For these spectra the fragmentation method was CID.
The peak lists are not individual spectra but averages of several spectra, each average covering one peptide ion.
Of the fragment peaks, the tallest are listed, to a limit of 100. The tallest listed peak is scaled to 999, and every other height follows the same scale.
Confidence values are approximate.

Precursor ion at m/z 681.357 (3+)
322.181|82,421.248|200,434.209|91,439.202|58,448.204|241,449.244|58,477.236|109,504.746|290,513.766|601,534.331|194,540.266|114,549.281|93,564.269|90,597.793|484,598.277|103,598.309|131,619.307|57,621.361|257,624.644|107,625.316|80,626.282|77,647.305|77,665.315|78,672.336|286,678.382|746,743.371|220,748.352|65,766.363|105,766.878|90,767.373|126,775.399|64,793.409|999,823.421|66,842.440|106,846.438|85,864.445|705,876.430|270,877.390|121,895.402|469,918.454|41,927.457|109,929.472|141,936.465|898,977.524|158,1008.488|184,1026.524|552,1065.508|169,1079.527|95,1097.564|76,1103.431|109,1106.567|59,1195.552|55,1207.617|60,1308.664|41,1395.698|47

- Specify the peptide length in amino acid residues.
  It has 19 residues.

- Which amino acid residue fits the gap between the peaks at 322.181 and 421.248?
  Taking the difference yields 99.067, in agreement with valine (V), residue mass 99.068.

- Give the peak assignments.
    322.181 y2+
  421.248 y3+
  534.331 y4+
  621.361 y5+
  678.382 y6+
  793.409 y7+
  864.445 y8+
  977.524 y9+
  1106.567 y10+
  1207.617 y11+
  1308.664 y12+
  1395.698 y13+
  766.878 y14++
  823.421 y15++
  624.644 y17+++
  936.465 b9+
  1065.508 b10+
  625.316 b12++
  775.399 y7-H2O+
  846.438 y8-H2O+
  927.457 y17-H2O++
  918.454 b9-H2O+
  477.236 internal PELH
  564.269 internal PELHS
  665.315 internal PELHST
  767.373 y14++ isotope

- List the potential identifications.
  - AVPELHSTTELADGSIVFR 0.99